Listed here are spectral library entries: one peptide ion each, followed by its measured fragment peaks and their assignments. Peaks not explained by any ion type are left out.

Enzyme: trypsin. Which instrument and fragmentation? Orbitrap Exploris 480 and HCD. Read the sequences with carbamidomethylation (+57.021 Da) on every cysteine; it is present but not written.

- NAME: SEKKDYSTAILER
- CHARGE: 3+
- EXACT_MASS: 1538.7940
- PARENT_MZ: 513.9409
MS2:
'102.055': 254 = immonium E
'136.076': 665 = immonium Y
'173.092': 87 = b3^2
'175.119': 365 = y1
'189.087': 483 = a2
'217.082': 320 = b2
'244.129': 90 = internal KD
'265.669': 119 = y4^2
'304.163': 187 = y2
'417.246': 969 = y3
'461.218': 75 = b8-H2O^2
'470.223': 87 = b8^2
'496.737': 105 = b9-H2O^2
'505.742': 117 = b9^2
'507.937': 141 = p-H2O^3
'530.331': 1000 = y4
'588.303': 86 = b5
'601.369': 849 = y5
'653.854': 115 = y11-NH3^2
'702.419': 385 = y6
'723.368': 111 = a6
'751.365': 112 = b6
'789.451': 156 = y7
'838.397': 121 = b7
'1010.482': 165 = b9
Certainty: 99%